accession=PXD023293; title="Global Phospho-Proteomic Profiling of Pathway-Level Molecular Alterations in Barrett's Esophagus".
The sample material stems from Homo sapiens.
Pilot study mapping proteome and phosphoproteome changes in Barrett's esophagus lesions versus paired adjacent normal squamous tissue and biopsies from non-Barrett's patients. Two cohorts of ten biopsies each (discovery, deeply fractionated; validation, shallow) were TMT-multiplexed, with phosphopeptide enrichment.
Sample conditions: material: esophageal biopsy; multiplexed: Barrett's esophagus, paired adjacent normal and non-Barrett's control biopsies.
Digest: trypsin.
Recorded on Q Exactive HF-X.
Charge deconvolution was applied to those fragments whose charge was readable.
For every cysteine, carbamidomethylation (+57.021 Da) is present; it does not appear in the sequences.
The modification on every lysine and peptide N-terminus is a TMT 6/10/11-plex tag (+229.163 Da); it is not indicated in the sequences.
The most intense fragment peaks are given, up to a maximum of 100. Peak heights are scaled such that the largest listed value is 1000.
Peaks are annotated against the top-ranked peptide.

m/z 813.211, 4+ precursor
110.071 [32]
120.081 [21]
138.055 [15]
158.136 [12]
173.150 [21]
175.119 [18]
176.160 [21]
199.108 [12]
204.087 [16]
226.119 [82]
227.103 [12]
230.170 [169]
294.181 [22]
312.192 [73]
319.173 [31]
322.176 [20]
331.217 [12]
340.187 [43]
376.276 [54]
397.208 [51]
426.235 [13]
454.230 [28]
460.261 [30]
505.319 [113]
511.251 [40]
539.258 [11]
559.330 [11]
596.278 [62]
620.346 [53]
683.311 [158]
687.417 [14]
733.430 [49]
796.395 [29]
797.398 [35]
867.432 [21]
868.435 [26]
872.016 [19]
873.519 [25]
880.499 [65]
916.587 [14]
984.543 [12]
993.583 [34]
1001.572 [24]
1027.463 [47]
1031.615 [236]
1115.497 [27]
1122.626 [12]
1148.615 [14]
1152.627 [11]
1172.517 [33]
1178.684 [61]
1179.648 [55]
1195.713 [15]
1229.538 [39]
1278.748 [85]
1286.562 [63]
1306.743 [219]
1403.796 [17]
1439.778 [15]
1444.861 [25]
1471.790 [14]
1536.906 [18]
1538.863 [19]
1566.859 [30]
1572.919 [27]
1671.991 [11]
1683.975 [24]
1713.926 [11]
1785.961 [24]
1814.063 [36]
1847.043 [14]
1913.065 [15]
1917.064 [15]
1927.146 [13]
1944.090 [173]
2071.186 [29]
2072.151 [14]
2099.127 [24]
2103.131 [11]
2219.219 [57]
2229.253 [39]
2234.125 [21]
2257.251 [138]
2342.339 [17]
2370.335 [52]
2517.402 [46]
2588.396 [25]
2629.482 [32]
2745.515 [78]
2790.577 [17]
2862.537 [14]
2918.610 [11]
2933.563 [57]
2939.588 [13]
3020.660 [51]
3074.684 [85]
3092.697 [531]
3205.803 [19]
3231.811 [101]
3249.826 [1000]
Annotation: {"376.276": "y1", "505.319": "y2", "620.346": "y3", "733.430": "y4", "880.499": "y5", "993.583": "y6", "1122.626": "y7", "1179.648": "y8", "1536.906": "y9", "1683.975": "y10", "1847.043": "y11", "1944.090": "y12", "2072.151": "y13", "2219.219": "y14", "2790.577": "y17", "331.217": "b1", "460.261": "b2", "559.330": "b3", "916.587": "b4", "1031.615": "b5", "1178.684": "b6", "1306.743": "b7", "1403.796": "b8", "1566.859": "b9", "1713.926": "b10", "2071.186": "b11", "2257.251": "b13", "2370.335": "b14", "2517.402": "b15", "2745.515": "b17", "1278.748": "a7", "1538.863": "a9", "2229.253": "a13", "2342.339": "a14", "3249.826": "precursor", "120.081": "imm(F)", "230.170": "whole tag"}
Plausible peptides:
1. TEVKDFQPYFKGEIFLDEK [0.99]
Modified residues: only the fixed ones; Calculated monoisotopic mass: 3248.8144 Da; Explained intensity: 56%; Bonds covered: 18 of 18; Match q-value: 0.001; Source protein: Peroxiredoxin-like 2A (PRXL2A, Q9BRX8); Species: Homo sapiens; Measured neutral mass: 3248.815 Da; Order not fixed by the main ion series: none